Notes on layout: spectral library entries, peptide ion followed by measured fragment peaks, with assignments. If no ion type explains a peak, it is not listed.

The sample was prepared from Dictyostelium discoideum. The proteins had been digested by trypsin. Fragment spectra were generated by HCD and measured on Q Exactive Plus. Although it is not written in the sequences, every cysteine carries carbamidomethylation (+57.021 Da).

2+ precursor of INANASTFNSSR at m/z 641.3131
158.0926 ... 0.23 [y1-NH3]
175.1194 ... 0.15 [y1]
186.0875 ... 0.34 [int(NA)]
200.1390 ... 0.15 [a2]
202.0821 ... 0.03 [int(NS)]
211.1079 ... 0.24 [b2-NH3]
221.1274 ... 0.03 [int(TF-CO)]
228.1345 ... 0.91 [b2]
245.1239 ... 0.02 [y2-NH3]
249.1230 ... 0.02 [int(TF)]
257.1239 ... 0.06 [int(ANA)]
262.1199 ... 0.03 [int(FN)]
262.1503 ... 0.09 [y2]
281.1592 ... 0.06 [b3-H2O]
282.1436 ... 0.03 [b3-NH3]
299.1708 ... 0.30 [b3]
300.1301 ... 0.09 [int(NAN)]
332.1560 ... 0.02 [y3-NH3]
349.1836 ... 0.14 [y3]
371.1686 ... 0.12 [int(NANA)]
385.2198 ... 0.02 [a4]
396.1883 ... 0.12 [b4-NH3]
413.2142 ... 0.08 [b4]
446.2010 ... 0.08 [y4-NH3]
450.1974 ... 0.03 [int(STFN)]
463.2249 ... 0.20 [y4]
467.2247 ... 0.11 [b5-NH3]
484.2519 ... 0.22 [b5]
527.7504 ... 0.06 [y10++]
554.2571 ... 0.02 [b6-NH3]
571.2884 ... 0.03 [b6]
576.2620 ... 0.05 [y11-NH3++]
584.7709 ... 0.08 [y11++]
593.2714 ... 0.03 [y5-NH3]
610.2938 ... 0.32 [y5]
632.3110 ... 0.20 [prec-H2O++]
632.8017 ... 0.44 [prec-NH3++]
672.3292 ... 0.02 [b7]
711.3420 ... 0.44 [y6]
780.3578 ... 0.06 [y7-H2O]
781.3503 ... 0.02 [y7-NH3]
798.3749 ... 1.00 [y7]
851.3948 ... 0.03 [y8-H2O]
869.4103 ... 0.56 [y8]
965.4382 ... 0.02 [y9-H2O]
966.4266 ... 0.08 [y9-NH3]
983.4544 ... 0.55 [y9]
1037.4564 ... 0.11 [y10-NH3]
1054.4915 ... 0.75 [y10]
1151.4974 ... 0.06 [y11-NH3]
1168.5337 ... 0.14 [y11]
Probability: 99%

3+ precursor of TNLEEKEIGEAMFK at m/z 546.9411
129.1026 ... 1.00 [y1-H2O]
130.0865 ... 0.33 [y1-NH3]
147.1129 ... 0.38 [y1]
198.0879 ... 0.06 [b2-H2O]
199.0725 ... 0.07 [b2-NH3]
216.0981 ... 0.68 [b2]
294.1828 ... 0.29 [y2]
329.1844 ... 0.06 [b3]
425.2232 ... 0.07 [y3]
441.2032 ... 0.06 [b4-NH3]
496.2583 ... 0.20 [y4]
518.2635 ... 0.08 [y9-NH3++]
541.2709 ... 0.16 [prec-NH3+++]
591.2965 ... 0.09 [y10++]
646.8166 ... 0.06 [y11-H2O++]
655.8184 ... 0.30 [y11++]
682.3242 ... 0.62 [y6]
712.3635 ... 0.47 [y12++]
712.8588 ... 0.48 [y12++ M+1]
769.3885 ... 0.16 [y13++]
795.4086 ... 0.08 [y7]
827.3845 ... 0.16 [b7-NH3]
844.4070 ... 0.16 [b7]
924.4577 ... 0.08 [y8]
Probability: 99%

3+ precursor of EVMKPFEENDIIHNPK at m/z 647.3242
129.1026 ... 1.00 [y1-H2O]
130.0858 ... 0.09 [y1-NH3]
147.1123 ... 0.12 [y1]
201.1235 ... 0.58 [a2]
211.1072 ... 0.05 [b2-H2O]
226.1546 ... 0.10 [y2-H2O]
229.1184 ... 0.19 [b2]
244.1661 ... 0.29 [y2]
341.1820 ... 0.10 [y3-NH3]
342.1475 ... 0.03 [b3-H2O]
358.2084 ... 0.23 [y3]
364.2337 ... 0.03 [int(IIH)]
365.1914 ... 0.16 [int(IHN)]
374.1715 ... 0.14 [int(PFE)]
495.2675 ... 0.24 [y4]
503.2117 ... 0.05 [int(PFEE)]
568.2790 ... 0.12 [b5-NH3]
604.3062 ... 0.03 [y15+++]
608.3521 ... 0.30 [y5]
641.3206 ... 0.60 [prec-H2O+++]
718.3524 ... 0.04 [y12-NH3++]
721.4385 ... 0.08 [y6]
726.8611 ... 0.31 [y12++]
732.2890 ... 0.12 [int(PFEEND)]
790.9075 ... 0.09 [y13++]
836.4616 ... 0.07 [y7]
843.4047 ... 0.04 [b7-H2O]
856.4279 ... 0.09 [y14++]
950.5052 ... 0.05 [y8]
1201.5138 ... 0.04 [b10-H2O]
1452.7026 ... 0.04 [y12]
Probability: 99%

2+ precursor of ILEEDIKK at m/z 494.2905
129.1027 ... 0.76 [y1-H2O]
130.0859 ... 0.15 [y1-NH3]
147.1121 ... 0.25 [y1]
199.1807 ... 0.89 [a2]
215.1382 ... 0.09 [int(LE-CO)]
227.1753 ... 0.37 [b2]
242.1860 ... 0.04 [int(IK)]
243.1331 ... 0.08 [int(LE)]
275.2083 ... 0.28 [y2]
356.1123 ... 0.12 [int(EED-H2O)]
374.1204 ... 0.12 [int(EED)]
388.2925 ... 0.15 [y3]
437.7473 ... 0.05 [y7++]
487.2068 ... 0.07 [int(LEED)]
503.3200 ... 0.06 [y4]
632.3538 ... 0.18 [y5]
743.4001 ... 0.17 [y6-H2O]
761.4051 ... 1.00 [y6]
874.4913 ... 0.45 [y7]
Probability: 99%

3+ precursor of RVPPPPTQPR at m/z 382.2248
157.1079 ... 0.03 [y1-H2O]
158.0918 ... 0.02 [y1-NH3]
169.1337 ... 0.02 [int(VP-CO)]
175.1190 ... 0.13 [y1]
177.1186 ... 0.38 [b3++]
195.1122 ... 0.02 [int(PP)]
197.1279 ... 0.03 [int(VP)]
225.6449 ... 0.21 [b4++]
226.1194 ... 0.03 [int(QP)]
228.1824 ... 0.14 [a2]
255.1447 ... 0.08 [y2-NH3]
256.1767 ... 1.00 [b2]
272.1714 ... 0.08 [y2]
274.1715 ... 0.04 [b5++]
314.1834 ... 0.02 [b6-NH3++]
353.2300 ... 0.22 [b3]
376.2211 ... 0.09 [prec-H2O+++]
450.2849 ... 0.02 [b4]
501.2769 ... 0.12 [y4]
580.3207 ... 0.32 [y5-H2O]
598.3315 ... 0.52 [y5]
678.3619 ... 0.02 [y6-NH3]
695.3845 ... 0.09 [y6]
Probability: 99%